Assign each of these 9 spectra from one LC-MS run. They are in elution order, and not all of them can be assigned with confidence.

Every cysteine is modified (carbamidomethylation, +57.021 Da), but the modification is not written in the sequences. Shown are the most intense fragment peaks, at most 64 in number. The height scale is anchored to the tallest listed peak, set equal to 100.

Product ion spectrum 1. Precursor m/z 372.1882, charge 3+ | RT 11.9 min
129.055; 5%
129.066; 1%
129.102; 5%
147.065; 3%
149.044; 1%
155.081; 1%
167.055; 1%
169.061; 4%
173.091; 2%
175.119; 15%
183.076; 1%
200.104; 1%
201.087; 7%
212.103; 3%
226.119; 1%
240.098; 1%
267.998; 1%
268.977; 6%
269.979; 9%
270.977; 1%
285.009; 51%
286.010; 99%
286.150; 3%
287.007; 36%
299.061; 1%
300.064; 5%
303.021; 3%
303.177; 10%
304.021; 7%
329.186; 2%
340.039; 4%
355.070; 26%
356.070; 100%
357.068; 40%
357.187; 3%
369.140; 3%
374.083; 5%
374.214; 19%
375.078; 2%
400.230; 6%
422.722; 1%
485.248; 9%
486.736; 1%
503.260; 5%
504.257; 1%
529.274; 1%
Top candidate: AAEADKEPQR
Reliability: probable, 90%
Mods: none | Error: +1.2 ppm | Species: Bos taurus | Order not fixed by the main ion series: E3-D5
Identified fragments: 175.119: y1; 286.150: y2-NH3; 303.177: y2; 329.186: y5++; 400.230: y3; 486.736: y8++; 529.274: y4

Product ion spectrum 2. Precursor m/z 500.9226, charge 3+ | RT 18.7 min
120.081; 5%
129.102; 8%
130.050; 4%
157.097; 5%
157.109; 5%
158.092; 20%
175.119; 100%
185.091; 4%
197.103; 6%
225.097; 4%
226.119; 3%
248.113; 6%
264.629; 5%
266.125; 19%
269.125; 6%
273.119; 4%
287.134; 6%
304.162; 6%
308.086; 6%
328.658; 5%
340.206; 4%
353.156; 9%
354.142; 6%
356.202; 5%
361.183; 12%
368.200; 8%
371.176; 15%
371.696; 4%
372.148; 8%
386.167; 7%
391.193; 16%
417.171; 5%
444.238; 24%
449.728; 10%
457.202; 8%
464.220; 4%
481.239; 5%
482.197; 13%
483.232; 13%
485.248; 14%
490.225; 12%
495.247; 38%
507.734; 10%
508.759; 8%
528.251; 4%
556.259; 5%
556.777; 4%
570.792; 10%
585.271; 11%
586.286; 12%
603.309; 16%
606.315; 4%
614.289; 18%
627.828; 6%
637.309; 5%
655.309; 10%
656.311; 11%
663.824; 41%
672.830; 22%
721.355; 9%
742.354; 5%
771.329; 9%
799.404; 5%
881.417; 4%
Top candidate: RAQEEAGRLEADR
Reliability: secure, 99%
Mods: none | Error: +1.3 ppm | Species: Bos taurus | Order not fixed by the main ion series: A6-G7
Identified fragments: 157.109: y1-H2O; 158.092: y1-NH3; 175.119: y1; 273.119: y2-NH3; 356.202: b3; 361.183: y3; 371.696: y6-NH3++; 444.238: y8++; 449.728: b8++; 485.248: b4; 490.225: y4; 495.247: p-NH3+++; 508.759: y9++; 570.792: b10++; 586.286: y5-NH3; 603.309: y5; 606.315: b11++; 614.289: b5; 637.309: y11++; 655.309: b12-NH3++; 663.824: b12++; 672.830: y12++; 742.354: b7; 799.404: y7-NH3; 881.417: b8-NH3

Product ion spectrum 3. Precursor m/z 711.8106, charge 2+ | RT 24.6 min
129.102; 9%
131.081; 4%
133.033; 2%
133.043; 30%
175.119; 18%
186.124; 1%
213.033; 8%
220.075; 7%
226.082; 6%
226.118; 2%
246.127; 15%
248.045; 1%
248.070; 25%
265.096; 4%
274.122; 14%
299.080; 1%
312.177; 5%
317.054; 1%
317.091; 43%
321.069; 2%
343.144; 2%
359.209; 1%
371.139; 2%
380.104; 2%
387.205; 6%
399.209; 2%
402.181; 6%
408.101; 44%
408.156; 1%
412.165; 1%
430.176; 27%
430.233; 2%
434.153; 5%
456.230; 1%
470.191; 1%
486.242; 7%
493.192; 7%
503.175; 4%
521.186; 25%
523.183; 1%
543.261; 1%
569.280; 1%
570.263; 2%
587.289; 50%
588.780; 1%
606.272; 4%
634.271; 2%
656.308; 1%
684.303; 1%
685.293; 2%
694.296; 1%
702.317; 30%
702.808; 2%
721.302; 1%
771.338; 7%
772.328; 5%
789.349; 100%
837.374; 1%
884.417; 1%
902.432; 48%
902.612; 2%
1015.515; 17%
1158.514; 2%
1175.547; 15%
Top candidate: SCCLISDTSSHR
Reliability: secure, 99%
Mods: only the fixed ones | Error: +2.7 ppm | Species: Bos taurus | Order not fixed by the main ion series: S1-C2
Identified fragments: 133.043: immonium C(cam); 175.119: y1; 220.075: a2; 246.127: int(CL-CO); 248.070: b2; 274.122: int(CL); 312.177: y2; 321.069: int(CC); 380.104: a3; 387.205: int(CLI); 399.209: y3; 408.101: b3; 434.153: int(CCL); 486.242: y4; 493.192: a4; 503.175: b4-H2O; 521.186: b4; 569.280: y5-H2O; 570.263: y5-NH3; 587.289: y5; 606.272: a5; 634.271: b5; 684.303: y6-H2O; 685.293: y6-NH3; 702.317: y6; 702.808: p-H2O++; 721.302: b6; 771.338: y7-H2O; 772.328: y7-NH3; 789.349: y7; 884.417: y8-H2O; 902.432: y8; 1015.515: y9; 1158.514: y10-NH3; 1175.547: y10

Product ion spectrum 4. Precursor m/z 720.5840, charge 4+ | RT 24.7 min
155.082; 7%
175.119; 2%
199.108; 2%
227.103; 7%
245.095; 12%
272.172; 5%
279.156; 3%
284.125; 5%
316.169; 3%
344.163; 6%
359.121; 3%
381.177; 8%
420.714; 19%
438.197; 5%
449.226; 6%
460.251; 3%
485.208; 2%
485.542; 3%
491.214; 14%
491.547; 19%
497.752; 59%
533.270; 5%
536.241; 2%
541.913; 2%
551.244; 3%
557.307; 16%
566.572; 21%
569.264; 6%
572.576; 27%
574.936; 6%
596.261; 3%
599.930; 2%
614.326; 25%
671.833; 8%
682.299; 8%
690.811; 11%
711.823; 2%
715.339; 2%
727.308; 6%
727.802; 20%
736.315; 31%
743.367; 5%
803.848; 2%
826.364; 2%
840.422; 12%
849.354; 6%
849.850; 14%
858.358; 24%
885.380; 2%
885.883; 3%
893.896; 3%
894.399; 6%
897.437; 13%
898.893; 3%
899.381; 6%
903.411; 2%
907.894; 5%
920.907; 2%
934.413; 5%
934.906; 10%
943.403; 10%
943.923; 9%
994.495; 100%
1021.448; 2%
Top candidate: QDDQKEEGARGPCPM(ox)VAPGPEGPSTPR
Reliability: secure, 99%
Mods: oxidation on M15 | Error: +3.3 ppm | Species: Bos taurus | Order not fixed by the main ion series: Q1-D3, Q4-C13, P14-M15, S24-T25
Identified fragments: 155.082: int(GP); 175.119: y1; 199.108: int(TP); 227.103: int(PE); 245.095: int(PM(ox)); 272.172: y2; 279.156: y5++; 284.125: int(GPE); 344.163: int(PM(ox)V); 359.121: b3; 381.177: int(PGPE); 420.714: y8++; 438.197: int(PGPEG); 449.226: y9++; 460.251: y4; 491.214: b13+++; 491.547: b13+++ 13C; 497.752: y10++; 533.270: y11++; 557.307: y5; 572.576: b15+++; 614.326: y6; 727.308: b13-H2O++; 727.802: b13-NH3++; 736.315: b13++; 743.367: y7; 840.422: y8; 849.354: b15-H2O++; 849.850: b15-NH3++; 858.358: b15++; 897.437: y9; 898.893: b16-H2O++; 899.381: b16-NH3++; 907.894: b16++; 934.413: b17-H2O++; 934.906: b17-NH3++; 994.495: y10

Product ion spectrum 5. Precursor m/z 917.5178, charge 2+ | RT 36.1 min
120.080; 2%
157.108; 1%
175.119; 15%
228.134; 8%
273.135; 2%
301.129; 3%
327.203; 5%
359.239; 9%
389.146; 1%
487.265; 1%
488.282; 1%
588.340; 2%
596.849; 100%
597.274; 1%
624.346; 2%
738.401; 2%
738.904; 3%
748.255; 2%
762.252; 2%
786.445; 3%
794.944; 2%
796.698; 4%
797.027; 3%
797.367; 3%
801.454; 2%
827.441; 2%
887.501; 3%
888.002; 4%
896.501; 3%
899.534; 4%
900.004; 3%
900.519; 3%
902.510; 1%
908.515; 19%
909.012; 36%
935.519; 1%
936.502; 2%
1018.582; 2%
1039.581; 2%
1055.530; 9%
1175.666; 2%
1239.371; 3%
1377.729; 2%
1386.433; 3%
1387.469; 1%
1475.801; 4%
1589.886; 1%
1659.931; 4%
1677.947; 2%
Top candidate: VQVLSDHRLAQVELAR
Reliability: secure, 99%
Mods: none | Error: -0.6 ppm | Species: Bos taurus | Order not fixed by the main ion series: V1-Q2, L4-D6, H7-R8, A10-Q11
Identified fragments: 157.108: y1-H2O; 175.119: y1; 228.134: b2; 327.203: b3; 359.239: y3; 488.282: y4; 588.340: y10-NH3++; 596.849: y10++; 624.346: b11++; 738.401: b13++; 738.904: b13++ 13C; 786.445: y7; 794.944: b14++; 899.534: y8; 908.515: p-H2O++; 909.012: p-NH3++; 1175.666: y10-NH3; 1377.729: y12-NH3; 1475.801: b13; 1589.886: y14-NH3; 1659.931: b15

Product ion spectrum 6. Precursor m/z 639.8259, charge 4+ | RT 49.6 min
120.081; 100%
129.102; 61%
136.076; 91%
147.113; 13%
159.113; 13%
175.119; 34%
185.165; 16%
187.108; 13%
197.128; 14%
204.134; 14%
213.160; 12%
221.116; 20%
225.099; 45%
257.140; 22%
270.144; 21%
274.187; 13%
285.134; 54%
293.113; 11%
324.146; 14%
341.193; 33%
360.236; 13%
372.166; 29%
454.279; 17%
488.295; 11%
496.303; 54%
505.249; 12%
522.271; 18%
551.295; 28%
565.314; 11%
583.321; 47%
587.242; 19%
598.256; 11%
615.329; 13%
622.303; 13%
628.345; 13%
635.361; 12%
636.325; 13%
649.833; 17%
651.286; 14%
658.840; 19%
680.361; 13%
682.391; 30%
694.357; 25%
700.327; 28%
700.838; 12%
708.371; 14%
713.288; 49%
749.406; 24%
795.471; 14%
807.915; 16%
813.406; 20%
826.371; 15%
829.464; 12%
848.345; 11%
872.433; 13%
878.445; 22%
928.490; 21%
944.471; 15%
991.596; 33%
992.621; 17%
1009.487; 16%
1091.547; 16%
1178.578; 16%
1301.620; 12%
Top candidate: SHGGLGGSYKVIVYEMENFQGKR
Reliability: secure, 99%
Mods: none | Error: +6.0 ppm | Species: Bos taurus | Order not fixed by the main ion series: S1-H2, G3-V11, Y14-E15, G21-K22
Identified fragments: 120.081: immonium F; 136.076: immonium Y; 175.119: y1; 225.099: b2; 360.236: y3; 488.295: y4; 505.249: y8++; 522.271: b11++; 628.345: b13++; 635.361: y5; 700.838: y11++; 749.406: y6; 878.445: y7; 1009.487: y8

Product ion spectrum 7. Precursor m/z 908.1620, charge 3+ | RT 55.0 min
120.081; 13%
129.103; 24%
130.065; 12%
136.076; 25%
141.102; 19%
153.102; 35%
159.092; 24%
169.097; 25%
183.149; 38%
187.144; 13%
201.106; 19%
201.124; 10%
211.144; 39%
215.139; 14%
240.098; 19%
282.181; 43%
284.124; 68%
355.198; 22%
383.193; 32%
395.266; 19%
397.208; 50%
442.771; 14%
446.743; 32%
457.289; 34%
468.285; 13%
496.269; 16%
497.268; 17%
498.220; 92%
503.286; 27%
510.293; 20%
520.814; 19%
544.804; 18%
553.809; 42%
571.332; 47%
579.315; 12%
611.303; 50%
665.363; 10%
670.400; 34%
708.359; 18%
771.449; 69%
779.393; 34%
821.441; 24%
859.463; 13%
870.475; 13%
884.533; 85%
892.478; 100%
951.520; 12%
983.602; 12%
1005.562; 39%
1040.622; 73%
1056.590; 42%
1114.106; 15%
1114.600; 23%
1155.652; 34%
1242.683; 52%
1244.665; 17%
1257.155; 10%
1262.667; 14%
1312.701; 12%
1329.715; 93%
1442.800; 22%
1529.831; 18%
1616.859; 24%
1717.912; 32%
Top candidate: IPADVDPLAITSSLSSDGVLTVNGPRK
Reliability: favoured, 80%
Lower-ranked matches: PIADVDPLAITSSLSSDGVLTVNGPRK - outside chance, 20%
Identified fragments for the leading candidate: 129.103: y1-H2O; 141.102: int(PA-CO); 169.097: int(PA); 183.149: a2; 187.144: int(IT-CO); 201.124: int(SL); 211.144: b2; 215.139: int(IT); 282.181: b3; 284.124: int(PAD); 383.193: int(PADV); 395.266: int(PLAI); 397.208: b4; 442.771: y8++; 457.289: y4; 498.220: int(PADVD); 520.814: y10++; 571.332: y5; 611.303: b6; 665.363: y13++; 670.400: y6; 708.359: b7; 771.449: y7; 821.441: b8; 859.463: y17++; 884.533: y8; 892.478: b9; 951.520: y19++; 983.602: y9; 1005.562: b10; 1040.622: y10; 1056.590: y21++; 1114.106: y22++; 1114.600: y22++ 13C; 1155.652: y11; 1242.683: y12; 1262.667: b13-H2O; 1329.715: y13; 1442.800: y14; 1529.831: y15; 1616.859: y16; 1717.912: y17

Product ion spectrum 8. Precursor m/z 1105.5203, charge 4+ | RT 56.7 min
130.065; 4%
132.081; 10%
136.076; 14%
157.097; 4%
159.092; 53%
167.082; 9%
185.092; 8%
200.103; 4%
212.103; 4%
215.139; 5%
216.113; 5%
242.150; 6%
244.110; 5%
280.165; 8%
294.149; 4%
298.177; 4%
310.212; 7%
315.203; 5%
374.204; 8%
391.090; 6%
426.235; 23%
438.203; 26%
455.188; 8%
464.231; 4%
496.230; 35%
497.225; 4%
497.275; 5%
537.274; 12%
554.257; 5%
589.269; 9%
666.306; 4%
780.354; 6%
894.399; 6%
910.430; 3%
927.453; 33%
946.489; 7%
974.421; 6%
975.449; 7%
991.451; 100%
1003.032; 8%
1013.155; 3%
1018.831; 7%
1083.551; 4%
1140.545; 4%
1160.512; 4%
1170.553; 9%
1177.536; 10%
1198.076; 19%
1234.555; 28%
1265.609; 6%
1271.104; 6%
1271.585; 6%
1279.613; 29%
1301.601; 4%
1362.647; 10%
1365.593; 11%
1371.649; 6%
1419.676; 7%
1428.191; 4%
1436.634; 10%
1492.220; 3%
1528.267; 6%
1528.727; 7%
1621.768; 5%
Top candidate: ITIFEKENFIGRQWEICDDYPSLQAMGWPNNEVGSM(ox)K
Reliability: secure, 99%
Mods: oxidation on M36 | Error: +1.7 ppm | Species: Bos taurus | Order not fixed by the main ion series: I1-T2, I3-E15, C17-D19, P21-S22, N31-E32, G34-S35, M36-K37
Identified fragments: 136.076: immonium Y; 157.097: int(VG); 159.092: immonium W; 167.082: int(PS-H2O); 185.092: int(PS); 200.103: int(QA); 212.103: int(PN); 215.139: b2; 216.113: int(GW-CO); 242.150: int(LQ); 244.110: int(GW); 280.165: int(PSL-H2O); 294.149: y2; 298.177: int(PSL); 310.212: b3-H2O; 374.204: y4-CH4SO; 391.090: int(CDD); 426.235: int(PSLQ); 438.203: y4; 455.188: int(PNNE); 464.231: y9-CH4SO++; 496.230: y9++; 497.275: int(PSLQA); 537.274: y5; 554.257: int(PNNEV); 589.269: y10++; 780.354: y7; 894.399: y8; 927.453: y9-CH4SO; 946.489: b15++; 974.421: y9-NH3; 991.451: y9; 1003.032: b16++; 1018.831: b25+++; 1160.512: y10-NH3; 1170.553: y11-CH4SO; 1177.536: y10; 1198.076: b19++; 1234.555: y11; 1279.613: b20++; 1301.601: y12-CH4SO; 1362.647: b22-H2O++; 1365.593: y12; 1371.649: b22++; 1419.676: b23-NH3++; 1428.191: b23++; 1436.634: y13; 1492.220: b24++; 1621.768: b27++

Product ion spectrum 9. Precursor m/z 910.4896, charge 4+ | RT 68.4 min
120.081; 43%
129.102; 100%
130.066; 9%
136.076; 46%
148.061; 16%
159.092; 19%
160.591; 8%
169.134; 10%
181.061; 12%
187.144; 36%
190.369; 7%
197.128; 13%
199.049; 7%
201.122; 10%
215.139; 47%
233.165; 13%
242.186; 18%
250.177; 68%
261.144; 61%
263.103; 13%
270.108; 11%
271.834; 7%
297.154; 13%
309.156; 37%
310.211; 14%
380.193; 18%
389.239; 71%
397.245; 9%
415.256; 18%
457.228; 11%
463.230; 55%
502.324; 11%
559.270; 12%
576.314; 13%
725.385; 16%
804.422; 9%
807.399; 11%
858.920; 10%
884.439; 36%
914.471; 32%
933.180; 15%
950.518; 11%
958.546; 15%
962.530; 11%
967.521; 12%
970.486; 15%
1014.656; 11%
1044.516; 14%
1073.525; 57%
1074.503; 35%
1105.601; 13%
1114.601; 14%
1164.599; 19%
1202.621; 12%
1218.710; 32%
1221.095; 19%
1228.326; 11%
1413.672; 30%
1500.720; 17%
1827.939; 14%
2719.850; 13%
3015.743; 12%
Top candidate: LTISPDYAYGATGHPGIIPPNATLIFDVELLKLE
Reliability: probable, 90%
Mods: none | Error: +0.3 ppm | Order not fixed by the main ion series: L1-T2, I3-S4, P5-Y7, A8-I18, P19-L24, D27-L30
Identified fragments: 120.081: immonium F; 136.076: immonium Y; 148.061: y1; 187.144: a2; 197.128: b2-H2O; 215.139: b2; 261.144: y2; 309.156: int(PPN); 310.211: b3-H2O; 380.193: int(PPNA); 389.239: y3; 397.245: b4-H2O; 415.256: b4; 457.228: int(DVEL); 502.324: y4; 914.471: b18++; 950.518: y27+++; 958.546: y8; 1105.601: y9; 1202.621: b24-NH3++; 1218.710: y10; 1827.939: b18

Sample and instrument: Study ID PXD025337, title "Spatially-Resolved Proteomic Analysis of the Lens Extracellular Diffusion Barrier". Derived from Bos taurus. The sample: material: lens cortex (laser capture microdissected). Protein cleavage by trypsin. For these measurements the instrument was Q Exactive Plus and fragmentation was done by HCD.